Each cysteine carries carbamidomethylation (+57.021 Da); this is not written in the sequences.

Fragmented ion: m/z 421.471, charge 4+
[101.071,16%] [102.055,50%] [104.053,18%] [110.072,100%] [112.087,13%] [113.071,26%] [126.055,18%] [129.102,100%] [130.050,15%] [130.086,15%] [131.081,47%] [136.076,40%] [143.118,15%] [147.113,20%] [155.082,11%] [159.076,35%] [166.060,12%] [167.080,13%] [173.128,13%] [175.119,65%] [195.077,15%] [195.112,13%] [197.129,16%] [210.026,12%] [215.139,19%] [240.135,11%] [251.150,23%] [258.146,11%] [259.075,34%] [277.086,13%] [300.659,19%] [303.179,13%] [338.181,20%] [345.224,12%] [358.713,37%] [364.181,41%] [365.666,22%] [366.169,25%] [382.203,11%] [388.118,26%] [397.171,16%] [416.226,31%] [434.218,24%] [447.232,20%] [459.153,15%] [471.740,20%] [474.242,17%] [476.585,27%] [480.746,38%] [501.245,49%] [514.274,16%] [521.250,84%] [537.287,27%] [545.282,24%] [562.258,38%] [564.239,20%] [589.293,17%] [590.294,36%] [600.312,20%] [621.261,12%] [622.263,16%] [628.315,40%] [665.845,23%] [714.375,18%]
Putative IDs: {"GTPPPSDQEKELKEK": "probable, 90%"}
Modifications: none
Elemental formula: C72H119N19O27
Calculated monoisotopic mass: 1681.8523 Da
Intensity explained: 22%
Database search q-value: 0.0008
Protein match: Serine beta-lactamase-like protein LACTB, mitochondrial (Lactb, Q9EP89)
Protein positions: 242-256
Precursor neutral mass: 1681.855 Da
Stretches of unproven order: G1-T2, P5-E14
Matched peaks: 147.113 = y1, 665.845 = y11²⁺, 714.375 = y12²⁺, 476.585 = y12³⁺, 159.076 = b2, 129.102 = y1-H2O, 130.086 = y1-NH3, 258.146 = y2-H2O, 131.081 = a2, 101.071 = immonium Q, 102.055 = immonium E

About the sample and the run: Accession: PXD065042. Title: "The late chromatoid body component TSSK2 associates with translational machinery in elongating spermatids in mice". Organism: Mus musculus. Cleavage enzyme: trypsin. Tandem mass spectra were obtained on Q Exactive HF by means of HCD fragmentation.